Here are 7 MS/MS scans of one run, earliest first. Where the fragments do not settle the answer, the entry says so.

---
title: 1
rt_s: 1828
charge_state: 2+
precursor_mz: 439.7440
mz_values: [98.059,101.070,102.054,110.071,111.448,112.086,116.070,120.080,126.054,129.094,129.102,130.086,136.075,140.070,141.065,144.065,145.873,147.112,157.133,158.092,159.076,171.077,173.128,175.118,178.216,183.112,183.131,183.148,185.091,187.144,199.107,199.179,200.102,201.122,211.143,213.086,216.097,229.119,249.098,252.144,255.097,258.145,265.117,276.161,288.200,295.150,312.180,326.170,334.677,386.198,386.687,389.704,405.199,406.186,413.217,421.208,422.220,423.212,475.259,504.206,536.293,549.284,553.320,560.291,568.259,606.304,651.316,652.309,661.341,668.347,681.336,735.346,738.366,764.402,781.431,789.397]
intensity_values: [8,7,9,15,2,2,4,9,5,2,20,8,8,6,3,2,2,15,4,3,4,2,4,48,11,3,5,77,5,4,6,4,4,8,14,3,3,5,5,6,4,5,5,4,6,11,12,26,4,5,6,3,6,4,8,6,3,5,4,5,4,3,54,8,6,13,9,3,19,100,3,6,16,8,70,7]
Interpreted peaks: 668.347 y5; 183.148 a2; 781.431 y6; 553.320 y4; 175.118 y1; 326.170 b3; 110.071 immonium H; 211.143 b2; 312.180 y2; 295.150 y2-NH3; 651.316 y5-NH3; 764.402 y6-NH3; 201.122 LD-CO internal; 101.070 immonium Q; 423.212 y3-NH3; 229.119 LD internal; 536.293 y4-NH3; 334.677 y5 2+; 158.092 y1-NH3; 112.086 immonium R-NH3
Best hit: PLDLQHR
Estimated confidence: very high, 98%
Error: -4.0 ppm | Cleavages seen: 5 of 6

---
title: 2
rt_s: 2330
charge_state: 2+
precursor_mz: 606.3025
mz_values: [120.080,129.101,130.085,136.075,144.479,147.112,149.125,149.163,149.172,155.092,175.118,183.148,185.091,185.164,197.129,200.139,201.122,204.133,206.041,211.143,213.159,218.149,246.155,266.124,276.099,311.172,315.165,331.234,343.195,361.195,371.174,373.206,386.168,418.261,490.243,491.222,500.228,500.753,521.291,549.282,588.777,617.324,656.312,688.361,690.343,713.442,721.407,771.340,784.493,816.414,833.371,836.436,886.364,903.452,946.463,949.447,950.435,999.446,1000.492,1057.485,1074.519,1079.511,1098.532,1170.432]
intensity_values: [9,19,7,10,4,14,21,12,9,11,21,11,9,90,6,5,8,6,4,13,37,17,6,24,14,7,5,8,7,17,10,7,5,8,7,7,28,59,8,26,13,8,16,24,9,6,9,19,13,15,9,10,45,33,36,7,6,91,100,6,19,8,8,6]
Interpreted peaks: 999.446 y8; 185.164 a2; 886.364 y7; 213.159 b2; 500.228 y8 2+; 175.118 y1; 771.340 y6; 656.312 y5; 1098.532 y9; 491.222 y8-H2O 2+; 386.168 y6 2+
Best hit: LVLDDTNHER
Estimated confidence: very high, 99%
Error: -3.1 ppm | Cleavages seen: 6 of 9

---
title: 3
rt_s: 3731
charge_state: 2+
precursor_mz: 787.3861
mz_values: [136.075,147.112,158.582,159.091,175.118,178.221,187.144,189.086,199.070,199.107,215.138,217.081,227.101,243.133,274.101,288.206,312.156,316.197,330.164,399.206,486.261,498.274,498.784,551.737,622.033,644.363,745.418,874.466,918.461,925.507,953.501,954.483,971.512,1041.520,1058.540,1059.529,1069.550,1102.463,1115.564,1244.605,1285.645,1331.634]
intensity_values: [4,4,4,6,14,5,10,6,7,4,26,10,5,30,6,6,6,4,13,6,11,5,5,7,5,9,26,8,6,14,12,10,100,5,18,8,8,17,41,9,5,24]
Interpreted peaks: 971.512 y8; 1115.564 y10; 243.133 b2; 215.138 a2; 745.418 y6; 1331.634 y12; 1058.540 y9; 175.118 y1; 330.164 b3; 953.501 y8-H2O; 486.261 y8 2+; 217.081 ES internal; 954.483 y8-NH3; 1244.605 y11; 644.363 y5; 874.466 y7; 199.070 ES-H2O internal; 312.156 b3-H2O; 274.101 SEG internal; 288.206 y2; 189.086 ES-CO internal; 227.101 PE internal; 1041.520 y9-NH3; 199.107 PE-CO internal
Best hit: LESEGSPETLT(fo)NLR
Estimated confidence: moderate, 75%
Also possible: LESEGSPET(fo)LTNLR (very low, 10%)
The fragments leave the site open.

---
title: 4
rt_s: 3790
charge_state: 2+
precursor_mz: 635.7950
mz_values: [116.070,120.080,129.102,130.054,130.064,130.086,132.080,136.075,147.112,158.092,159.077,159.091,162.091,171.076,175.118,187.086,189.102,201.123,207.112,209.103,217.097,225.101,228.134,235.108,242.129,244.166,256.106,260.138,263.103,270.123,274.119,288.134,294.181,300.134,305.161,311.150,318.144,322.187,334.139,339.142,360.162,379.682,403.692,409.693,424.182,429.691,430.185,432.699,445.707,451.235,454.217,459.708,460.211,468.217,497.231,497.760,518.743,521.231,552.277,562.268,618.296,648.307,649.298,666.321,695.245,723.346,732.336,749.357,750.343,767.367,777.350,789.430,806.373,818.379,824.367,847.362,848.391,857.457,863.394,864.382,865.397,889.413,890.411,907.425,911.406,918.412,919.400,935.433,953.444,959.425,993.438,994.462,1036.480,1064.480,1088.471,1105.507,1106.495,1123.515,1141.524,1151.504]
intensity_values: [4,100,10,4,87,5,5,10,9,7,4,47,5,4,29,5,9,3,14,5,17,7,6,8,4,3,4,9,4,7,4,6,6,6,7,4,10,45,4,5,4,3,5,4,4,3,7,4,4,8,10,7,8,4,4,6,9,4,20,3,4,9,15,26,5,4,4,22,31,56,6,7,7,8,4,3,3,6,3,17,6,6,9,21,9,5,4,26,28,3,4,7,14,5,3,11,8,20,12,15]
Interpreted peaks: 120.080 immonium F; 767.367 y6; 159.091 immonium W; 322.187 y2; 750.343 y6-NH3; 175.118 y1; 953.444 y7; 935.433 y7-H2O; 666.321 y5; 749.357 y6-H2O; 552.277 y4; 1123.515 y9; 217.097 b2-H2O; 649.298 y5-NH3; 1036.480 y8; 207.112 a2; 1105.507 y9-H2O; 318.144 b3; 648.307 y5-H2O; 260.138 WT-CO internal; 518.743 y8 2+; 451.235 y3; 1106.495 y9-NH3; 235.108 b2; 305.161 y2-NH3; 270.123 T(-h2o)W internal; 158.092 y1-NH3; 288.134 WT internal; 300.134 b3-H2O; 171.076 ST(-h2o) internal; 242.129 T(-h2o)W-CO internal; 468.217 y7-H2O 2+
Best hit: FST(-h2o)WTNTEFR
Estimated confidence: high, 85%
Error: -1.9 ppm | Cleavages seen: 9 of 9

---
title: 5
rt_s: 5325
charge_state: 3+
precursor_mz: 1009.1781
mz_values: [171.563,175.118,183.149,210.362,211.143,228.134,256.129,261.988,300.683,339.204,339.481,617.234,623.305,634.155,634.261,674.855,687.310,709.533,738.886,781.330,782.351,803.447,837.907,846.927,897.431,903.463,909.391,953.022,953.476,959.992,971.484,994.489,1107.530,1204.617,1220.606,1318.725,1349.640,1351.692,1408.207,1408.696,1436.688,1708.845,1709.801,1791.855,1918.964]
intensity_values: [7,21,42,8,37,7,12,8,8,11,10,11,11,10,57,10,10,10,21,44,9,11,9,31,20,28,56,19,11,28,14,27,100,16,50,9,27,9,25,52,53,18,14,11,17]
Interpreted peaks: 1107.530 y9; 634.261 y5; 909.391 y7; 1436.688 y12; 1220.606 y10; 781.330 y6; 183.149 a2; 211.143 b2; 959.992 b17 2+; 903.463 b16 2+; 1349.640 y11; 1408.207 y24 2+; 175.118 y1; 1708.845 y14; 1918.964 y16; 1204.617 b11; 971.484 y25 3+; 617.234 y5-NH3; 339.204 PLQ internal; 228.134 VQ internal
Best hit: IPPLQADKEDPISK(cam)SEIVVQFPC(cam)SDR
Estimated confidence: low, 40%

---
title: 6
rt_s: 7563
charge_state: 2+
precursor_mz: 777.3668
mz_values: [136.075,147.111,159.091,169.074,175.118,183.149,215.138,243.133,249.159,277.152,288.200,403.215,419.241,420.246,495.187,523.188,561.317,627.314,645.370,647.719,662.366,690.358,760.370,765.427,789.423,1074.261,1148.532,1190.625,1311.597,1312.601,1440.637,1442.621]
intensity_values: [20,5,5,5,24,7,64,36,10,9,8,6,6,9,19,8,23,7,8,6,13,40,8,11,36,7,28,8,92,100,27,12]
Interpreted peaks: 1312.601 y10 M+1; 1311.597 y10; 215.138 a2; 690.358 y5; 789.423 y6; 243.133 b2; 1148.532 y9; 1440.637 y11; 175.118 y1; 561.317 y4; 136.075 immonium Y; 288.200 y2
Best hit: IEYD(-h2o)DFVEC(cam)LLR
Estimated confidence: low, 45%
Also possible: IEYDD(-h2o)FVEC(cam)LLR (low, 45%)
The fragments leave the site open.

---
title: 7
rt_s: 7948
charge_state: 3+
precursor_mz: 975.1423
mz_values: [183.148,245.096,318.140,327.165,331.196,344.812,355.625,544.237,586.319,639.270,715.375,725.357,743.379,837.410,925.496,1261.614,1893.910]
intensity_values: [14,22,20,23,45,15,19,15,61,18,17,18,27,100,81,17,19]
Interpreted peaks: 925.496 y9; 586.319 y6; 331.196 y3; 327.165 PQT internal; 245.096 PM(ox) internal; 318.140 b3; 639.270 b6; 715.375 y7
Best hit: PGYYSAPQTPLSPTPM(ox)FFPLEPSAPSK
Estimated confidence: low, 50%

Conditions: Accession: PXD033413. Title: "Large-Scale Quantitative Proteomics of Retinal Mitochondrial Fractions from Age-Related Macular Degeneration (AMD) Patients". Source species: Homo sapiens. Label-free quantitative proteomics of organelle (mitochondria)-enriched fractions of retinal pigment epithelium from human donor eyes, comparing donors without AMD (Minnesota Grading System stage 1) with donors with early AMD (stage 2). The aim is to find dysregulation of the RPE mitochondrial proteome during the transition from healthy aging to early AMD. RPE pellets freeze/thawed, differential centrifugation to organelle-enriched fraction; surfactant cocktail extraction, precipitation, on-pellet tryptic digestion; nano-LC (65 cm C18, 180 min) Orbitrap Fusion Lumos DDA, HCD, 240k MS1 (IonStar label-free). The digestion used trypsin. Measured on Orbitrap Fusion Lumos.